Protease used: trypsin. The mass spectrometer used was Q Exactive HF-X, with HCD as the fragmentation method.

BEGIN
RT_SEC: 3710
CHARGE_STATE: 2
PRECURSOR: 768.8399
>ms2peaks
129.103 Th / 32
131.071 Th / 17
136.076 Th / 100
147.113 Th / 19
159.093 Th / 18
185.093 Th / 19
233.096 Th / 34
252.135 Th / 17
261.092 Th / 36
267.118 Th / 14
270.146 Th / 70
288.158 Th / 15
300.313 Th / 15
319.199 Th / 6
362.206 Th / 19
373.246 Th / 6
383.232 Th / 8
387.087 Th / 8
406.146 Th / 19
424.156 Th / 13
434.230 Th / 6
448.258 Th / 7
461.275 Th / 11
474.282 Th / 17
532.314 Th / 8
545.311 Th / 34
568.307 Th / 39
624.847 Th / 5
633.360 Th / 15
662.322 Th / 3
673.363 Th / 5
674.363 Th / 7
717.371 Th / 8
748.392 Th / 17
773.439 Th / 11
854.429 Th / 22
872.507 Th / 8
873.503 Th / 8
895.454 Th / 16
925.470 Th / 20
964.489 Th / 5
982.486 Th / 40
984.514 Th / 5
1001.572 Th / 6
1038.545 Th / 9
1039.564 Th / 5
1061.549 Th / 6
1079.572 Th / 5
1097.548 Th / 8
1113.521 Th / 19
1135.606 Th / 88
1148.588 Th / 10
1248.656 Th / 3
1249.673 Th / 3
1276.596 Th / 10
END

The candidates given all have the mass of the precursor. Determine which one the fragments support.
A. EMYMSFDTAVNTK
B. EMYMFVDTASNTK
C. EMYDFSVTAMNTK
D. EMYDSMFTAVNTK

EMYMSFDTAVNTK, choice A.

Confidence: high, 99%
Assignments: 129.103 y1-H2O; 136.076 imm(Y); 147.113 y1; 233.096 a2; 261.092 b2; 362.206 y3; 406.146 b3-H2O; 424.156 b3; 461.275 y4; 532.314 y5; 633.360 y6; 748.392 y7; 895.454 y8; 964.489 y9-H2O; 982.486 y9; 1113.521 y10; 1276.596 y11